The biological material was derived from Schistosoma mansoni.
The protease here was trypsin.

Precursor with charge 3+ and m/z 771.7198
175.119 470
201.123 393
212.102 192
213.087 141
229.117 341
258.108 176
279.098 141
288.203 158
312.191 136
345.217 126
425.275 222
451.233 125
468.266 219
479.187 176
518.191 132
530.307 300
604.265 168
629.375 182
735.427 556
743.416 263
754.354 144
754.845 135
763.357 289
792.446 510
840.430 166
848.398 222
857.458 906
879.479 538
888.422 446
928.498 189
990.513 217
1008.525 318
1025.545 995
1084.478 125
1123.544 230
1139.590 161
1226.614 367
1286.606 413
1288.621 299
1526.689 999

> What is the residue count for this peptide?
The peptide is 20 residues long.

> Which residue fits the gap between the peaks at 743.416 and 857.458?
Gap 114.042: asparagine (N), residue mass 114.043.

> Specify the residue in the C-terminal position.
Arginine [R].

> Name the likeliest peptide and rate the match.
VETNQIHHQSNPANNVQNIR
Reliability: 0.99

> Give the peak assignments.
175.119: y1; 201.123: a2; 212.102: NP internal; 229.117: b2; 288.203: y2; 530.307: y4; 629.375: y5; 743.416: y6; 840.430: y7-NH3; 857.458: y7; 928.498: y8; 1008.525: y9-NH3; 1025.545: y9; 1139.590: y10; 1226.614: y11; 1288.621: b11